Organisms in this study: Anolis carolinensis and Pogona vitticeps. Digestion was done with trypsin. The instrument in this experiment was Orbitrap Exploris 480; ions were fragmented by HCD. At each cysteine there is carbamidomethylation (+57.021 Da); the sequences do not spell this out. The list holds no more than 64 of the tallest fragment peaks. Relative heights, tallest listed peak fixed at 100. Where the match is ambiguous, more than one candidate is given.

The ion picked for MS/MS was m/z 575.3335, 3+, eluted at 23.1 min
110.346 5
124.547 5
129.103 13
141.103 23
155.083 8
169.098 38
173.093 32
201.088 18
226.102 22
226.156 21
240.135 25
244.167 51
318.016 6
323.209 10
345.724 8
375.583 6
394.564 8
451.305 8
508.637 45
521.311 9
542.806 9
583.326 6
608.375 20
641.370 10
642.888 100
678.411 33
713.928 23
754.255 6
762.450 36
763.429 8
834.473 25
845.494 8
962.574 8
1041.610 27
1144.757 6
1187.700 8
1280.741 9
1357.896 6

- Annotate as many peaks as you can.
  244.17  y2 +PK
608.38  y6
834.47  y8 +PE
962.57  y9 +K
1187.70  y11 +PK
642.89  y12^2 +P
678.41  y13^2 +A
713.93  y14^2 +A
762.45  y15^2 +P
508.64  y15^3
201.09  b2 +AE
129.10  y1-18
226.16  y2-18
173.09  a2
141.10  PA-28 internal
169.10  PA internal
240.14  PAA internal
323.21  PPK internal
451.31  PPKK internal

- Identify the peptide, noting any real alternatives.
  AEPAAPPKKPEPAPVPK
How sure: very high